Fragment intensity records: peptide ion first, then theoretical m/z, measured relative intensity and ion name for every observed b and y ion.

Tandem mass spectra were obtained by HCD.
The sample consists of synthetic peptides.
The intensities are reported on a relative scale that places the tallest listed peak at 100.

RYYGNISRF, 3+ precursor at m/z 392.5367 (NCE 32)
166.086; 36 y1
320.172; 48 b2
322.187; 16 y2
409.219; 100 y3
483.235; 20 b3
522.303; 21 y4
540.257; 31 b4
654.299; 52 b5

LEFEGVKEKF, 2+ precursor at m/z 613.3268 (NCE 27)
166.086; 12 y1
243.134; 92 b2
294.181; 12 y2
354.208; 2 y6++
390.202; 15 b3
418.729; 4 y7++
423.224; 7 y3
492.263; 82 y8++
519.245; 7 b4
530.787; 15 b9++
551.319; 21 y4
556.785; 28 y9++
576.266; 3 b5
650.387; 6 y5
675.335; 5 b6
707.409; 47 y6
803.430; 2 b7
836.451; 36 y7
932.472; 12 b8
983.520; 100 y8
1060.567; 7 b9
1112.562; 14 y9

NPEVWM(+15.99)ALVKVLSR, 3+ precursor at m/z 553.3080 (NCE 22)
175.119; 2 y1
212.103; 22 b2
301.703; 7 y5++
341.146; 16 b3
351.237; 6 y6++
375.235; 3 y3
407.779; 3 y7++
440.214; 19 b4
443.298; 4 y8++
474.303; 4 y4
516.815; 19 y9++
602.398; 3 y5
609.855; 100 y10++
626.293; 2 b5
659.389; 61 y11++
701.467; 3 y6
723.911; 43 y12++
772.437; 7 y13++
957.450; 3 b8
1056.518; 2 b9

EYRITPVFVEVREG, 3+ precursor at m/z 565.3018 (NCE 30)
332.177; 3 b5++
344.685; 9 y6++
361.183; 8 y3
380.703; 30 b6++
418.219; 4 y7++
430.237; 5 b7++
449.214; 2 b3
460.251; 56 y4
503.771; 6 b8++
516.280; 10 y9++
562.298; 1 b4
589.294; 100 y5
663.346; 28 b5
688.362; 66 y6
745.412; 3 b12++
835.431; 72 y7
859.467; 69 b7
934.499; 5 y8
1006.536; 31 b8
1031.552; 3 y9